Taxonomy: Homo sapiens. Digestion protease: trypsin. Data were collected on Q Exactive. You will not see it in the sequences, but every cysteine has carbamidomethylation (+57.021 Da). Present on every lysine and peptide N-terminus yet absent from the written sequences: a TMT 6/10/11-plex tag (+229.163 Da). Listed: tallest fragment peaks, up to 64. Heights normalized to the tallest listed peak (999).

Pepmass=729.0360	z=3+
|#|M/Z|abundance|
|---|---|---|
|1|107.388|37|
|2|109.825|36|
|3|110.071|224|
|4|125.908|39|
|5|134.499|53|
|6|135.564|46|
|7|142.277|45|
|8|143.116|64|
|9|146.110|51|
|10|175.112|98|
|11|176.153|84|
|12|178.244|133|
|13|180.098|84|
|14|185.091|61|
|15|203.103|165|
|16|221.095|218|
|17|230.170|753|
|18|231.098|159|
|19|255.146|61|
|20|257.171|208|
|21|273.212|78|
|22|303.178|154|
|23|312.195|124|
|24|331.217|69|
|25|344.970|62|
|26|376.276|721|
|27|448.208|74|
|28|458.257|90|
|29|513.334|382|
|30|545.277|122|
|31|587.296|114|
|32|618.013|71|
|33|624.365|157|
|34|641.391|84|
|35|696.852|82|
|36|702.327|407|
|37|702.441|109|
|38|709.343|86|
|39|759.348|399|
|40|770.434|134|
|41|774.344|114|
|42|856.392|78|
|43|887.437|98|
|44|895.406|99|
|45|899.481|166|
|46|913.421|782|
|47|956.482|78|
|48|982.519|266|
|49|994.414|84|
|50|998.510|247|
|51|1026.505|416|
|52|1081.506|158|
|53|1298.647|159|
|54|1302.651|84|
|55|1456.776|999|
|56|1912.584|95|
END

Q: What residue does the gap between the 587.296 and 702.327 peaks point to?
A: The two peaks differ by 115.031; this matches aspartate (D), residue mass 115.027.

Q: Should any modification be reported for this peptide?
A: Yes: oxidation on M10.

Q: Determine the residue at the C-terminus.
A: Lysine (K).

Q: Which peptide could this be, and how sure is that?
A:
- NNEDGPGLIM(ox)EEQHK (firm, 99%)

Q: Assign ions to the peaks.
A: 376.276 = y1 | 513.334 = y2 | 257.171 = y2++ | 641.391 = y3 | 770.434 = y4 | 899.481 = y5 | 458.257 = b2 | 587.296 = b3 | 702.327 = b4 | 759.348 = b5 | 856.392 = b6 | 913.421 = b7 | 1026.505 = b8 | 624.365 = y3-NH3 | 982.519 = y6-CH4SO | 895.406 = b7-H2O | 998.510 = a8 | 110.071 = immonium H | 230.170 = tag ion

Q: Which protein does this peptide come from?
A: tRNA N(3)-cytidine methyltransferase METTL2A (METTL2A, Q96IZ6), residues 128 to 142 (shared; other genes: 1).

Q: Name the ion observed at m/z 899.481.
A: m/z 899.481 represents y5, namely the last 5 residues (EEQHK), charge 1+.

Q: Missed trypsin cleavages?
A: Count: 0.

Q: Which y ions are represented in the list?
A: y1, y2, y3, y4 and y5.